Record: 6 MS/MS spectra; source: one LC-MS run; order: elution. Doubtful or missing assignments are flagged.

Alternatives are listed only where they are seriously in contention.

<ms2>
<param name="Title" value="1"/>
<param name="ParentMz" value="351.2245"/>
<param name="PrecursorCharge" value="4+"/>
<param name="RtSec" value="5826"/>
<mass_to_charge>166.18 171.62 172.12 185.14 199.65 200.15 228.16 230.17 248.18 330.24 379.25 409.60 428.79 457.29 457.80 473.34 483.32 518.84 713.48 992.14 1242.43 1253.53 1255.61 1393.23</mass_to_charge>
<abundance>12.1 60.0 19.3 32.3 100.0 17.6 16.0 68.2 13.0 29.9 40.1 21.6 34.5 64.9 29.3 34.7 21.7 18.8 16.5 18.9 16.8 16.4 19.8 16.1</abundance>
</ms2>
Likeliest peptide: not identified

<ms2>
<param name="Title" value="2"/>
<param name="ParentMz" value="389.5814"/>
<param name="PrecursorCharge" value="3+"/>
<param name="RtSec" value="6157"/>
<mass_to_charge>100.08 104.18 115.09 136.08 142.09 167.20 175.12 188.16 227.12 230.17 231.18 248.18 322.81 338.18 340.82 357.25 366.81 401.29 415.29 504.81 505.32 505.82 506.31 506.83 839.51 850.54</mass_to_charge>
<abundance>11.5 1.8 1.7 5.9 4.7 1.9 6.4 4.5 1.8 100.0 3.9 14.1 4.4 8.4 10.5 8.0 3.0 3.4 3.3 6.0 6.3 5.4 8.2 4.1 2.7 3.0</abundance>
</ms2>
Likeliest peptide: unidentified

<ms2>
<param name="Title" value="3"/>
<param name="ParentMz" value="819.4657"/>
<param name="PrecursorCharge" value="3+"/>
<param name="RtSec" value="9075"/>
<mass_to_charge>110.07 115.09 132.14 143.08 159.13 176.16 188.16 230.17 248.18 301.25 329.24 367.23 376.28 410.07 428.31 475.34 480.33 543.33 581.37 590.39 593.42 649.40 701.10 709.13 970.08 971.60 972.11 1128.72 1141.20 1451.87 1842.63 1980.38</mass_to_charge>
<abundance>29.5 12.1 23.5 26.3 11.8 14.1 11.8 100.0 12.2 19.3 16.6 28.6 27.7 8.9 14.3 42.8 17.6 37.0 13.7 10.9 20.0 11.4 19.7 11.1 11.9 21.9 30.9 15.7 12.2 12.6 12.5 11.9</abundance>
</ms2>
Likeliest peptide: [+42.0106]-M[+15.9949]AFSVVLHPAFLLAVLSLRASR
Assignment confidence: 60%
Identified fragments:
imm(H): 110.07
b4^2+: 248.18
y10^2+: 543.33
y13^2+: 709.13

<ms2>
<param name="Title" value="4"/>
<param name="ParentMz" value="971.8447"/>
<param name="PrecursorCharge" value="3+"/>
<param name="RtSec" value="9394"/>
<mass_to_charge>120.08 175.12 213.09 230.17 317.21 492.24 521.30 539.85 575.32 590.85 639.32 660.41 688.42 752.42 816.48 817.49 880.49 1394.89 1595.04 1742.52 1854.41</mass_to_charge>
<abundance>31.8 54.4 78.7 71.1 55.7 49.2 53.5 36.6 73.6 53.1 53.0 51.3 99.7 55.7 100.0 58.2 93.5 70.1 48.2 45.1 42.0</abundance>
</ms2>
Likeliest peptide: [+229.1629]-DM[+15.9949]FLQPDLNSLVDFSTANQK[+229.1629]R
Assignment confidence: 90%
Theoretical neutral mass: 2912.5108 Da; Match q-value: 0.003
Identified fragments:
imm(F): 120.08
y1: 175.12
a1: 317.21
b2: 492.24
y8^2+: 590.85
b3: 639.32
y3: 660.41
b4: 752.42
b5: 880.49
y10: 1394.89
y12: 1595.04

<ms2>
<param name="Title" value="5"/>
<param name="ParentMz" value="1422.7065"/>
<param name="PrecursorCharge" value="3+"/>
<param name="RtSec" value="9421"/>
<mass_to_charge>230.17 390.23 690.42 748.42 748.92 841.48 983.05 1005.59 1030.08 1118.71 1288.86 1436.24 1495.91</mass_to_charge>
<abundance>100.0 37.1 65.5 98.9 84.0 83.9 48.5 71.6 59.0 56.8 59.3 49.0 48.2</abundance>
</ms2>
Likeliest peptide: [+229.1629]-YTEEGK[+229.1629]DVDVSVYDFEEEQQEGLLSEVNAEK[+229.1629]
Assignment confidence: 60%
Identified fragments:
y4: 690.42
b9^2+: 748.42
b11^2+: 841.48
y7: 1005.59
b14^2+: 1030.08
y8: 1118.71
y10: 1288.86
b9: 1495.91

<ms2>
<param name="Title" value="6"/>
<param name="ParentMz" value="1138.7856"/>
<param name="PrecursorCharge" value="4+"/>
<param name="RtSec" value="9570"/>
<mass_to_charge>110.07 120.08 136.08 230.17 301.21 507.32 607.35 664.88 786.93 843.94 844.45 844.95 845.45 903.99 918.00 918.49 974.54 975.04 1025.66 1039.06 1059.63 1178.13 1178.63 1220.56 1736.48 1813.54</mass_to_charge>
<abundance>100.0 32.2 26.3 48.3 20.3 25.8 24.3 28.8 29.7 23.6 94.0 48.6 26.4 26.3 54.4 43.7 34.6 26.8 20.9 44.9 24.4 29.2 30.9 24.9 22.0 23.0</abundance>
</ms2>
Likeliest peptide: [+229.1629]-APK[+229.1629]EEAEDEDDFLEYDQEHIQFIDSM[+15.9949]LM[+15.9949]GSGAFVR
Assignment confidence: 90%
Theoretical neutral mass: 4551.1140 Da; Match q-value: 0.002
Identified fragments:
imm(H): 110.07
imm(F): 120.08
imm(Y): 136.08
b1: 301.21
b5^2+: 507.32
b7^2+: 607.35
b8^2+: 664.88
b10^2+: 786.93
b11^2+: 844.45
b12^2+: 918.00
b13^2+: 974.54
b14^2+: 1039.06
b16^2+: 1178.13

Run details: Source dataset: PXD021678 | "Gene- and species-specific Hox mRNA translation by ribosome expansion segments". Sample from Mus musculus. 4xS1m aptamer RNA affinity pulldown from cryomilled lysates, RNase A elution, reduction/alkylation, trypsin digestion, C18 desalting, TMT 6plex labelling; nano-UPLC C18 180 min gradient, Orbitrap Elite data-dependent top-15 HCD. Sample details: strain: FVB; material: embryo lysate; time: embryonic day 11.5; extract: 4xS1m aptamer RNA pulldown, RNase A eluate. Digestion enzyme: trypsin. Measured on LTQ Orbitrap Elite (HCD). Fragment tolerance: 0.5 m/z.